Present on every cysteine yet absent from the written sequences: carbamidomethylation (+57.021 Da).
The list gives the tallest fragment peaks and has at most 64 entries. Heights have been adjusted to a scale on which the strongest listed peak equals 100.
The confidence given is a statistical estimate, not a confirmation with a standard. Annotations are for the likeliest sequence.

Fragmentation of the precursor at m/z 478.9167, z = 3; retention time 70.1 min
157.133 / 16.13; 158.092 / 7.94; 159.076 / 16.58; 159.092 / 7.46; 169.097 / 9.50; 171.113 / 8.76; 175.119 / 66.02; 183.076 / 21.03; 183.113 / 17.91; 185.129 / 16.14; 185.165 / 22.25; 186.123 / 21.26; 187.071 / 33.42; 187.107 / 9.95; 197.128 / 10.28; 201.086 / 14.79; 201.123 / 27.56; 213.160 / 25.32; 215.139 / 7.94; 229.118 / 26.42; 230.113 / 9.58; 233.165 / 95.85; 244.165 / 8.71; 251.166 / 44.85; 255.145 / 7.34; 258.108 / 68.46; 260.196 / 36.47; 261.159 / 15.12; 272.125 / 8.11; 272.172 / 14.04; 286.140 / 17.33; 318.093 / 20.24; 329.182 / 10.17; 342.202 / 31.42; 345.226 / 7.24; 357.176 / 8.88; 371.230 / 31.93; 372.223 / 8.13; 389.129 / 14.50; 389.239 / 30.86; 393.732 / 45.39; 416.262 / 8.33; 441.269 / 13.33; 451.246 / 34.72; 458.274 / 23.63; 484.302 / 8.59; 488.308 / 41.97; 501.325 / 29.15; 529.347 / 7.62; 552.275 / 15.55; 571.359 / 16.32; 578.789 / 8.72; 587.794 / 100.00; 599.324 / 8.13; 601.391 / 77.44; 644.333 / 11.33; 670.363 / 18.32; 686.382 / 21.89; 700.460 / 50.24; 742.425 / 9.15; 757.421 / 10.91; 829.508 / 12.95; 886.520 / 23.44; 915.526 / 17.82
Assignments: 158.09 [y_1-17], 175.12 [y_1], 233.17 [a_2], 251.17 [y_4^2+], 261.16 [b_2], 286.14 [internal DVA], 318.09 [internal SDD], 357.18 [internal ADIG], 389.13 [internal ASDD], 393.73 [y_7^2+], 451.25 [y_8^2+], 484.30 [y_4-17], 501.33 [y_4], 552.28 [y_10^2+], 578.79 [y_11-18^2+], 587.79 [y_11^2+], 599.32 [y_5-17], 644.33 [y_12^2+], 670.36 [y_6-17]
Ranking:
1) FIASDDVADIGRR (0.99)
PTMs: none; Explained intensity: 38%; Protein match: Transcriptional regulator, LysR family (SPO1299, Q5LTW3); Organism: Ruegeria pomeroyi; Order taken from the database: S4-D5, V7-D9, I10-R12

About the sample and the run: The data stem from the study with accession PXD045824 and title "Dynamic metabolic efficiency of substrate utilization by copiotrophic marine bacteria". The study covers Alteromonas macleodii and Ruegeria pomeroyi DSS-3. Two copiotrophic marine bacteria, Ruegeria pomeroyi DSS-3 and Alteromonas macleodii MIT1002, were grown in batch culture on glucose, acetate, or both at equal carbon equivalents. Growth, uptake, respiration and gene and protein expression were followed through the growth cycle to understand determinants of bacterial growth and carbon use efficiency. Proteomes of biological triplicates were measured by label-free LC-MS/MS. Experimental condition: strain: DSS-3; material: cells; medium: glucose + acetate. For digestion, trypsin was used. The mass spectrometer was Orbitrap Fusion.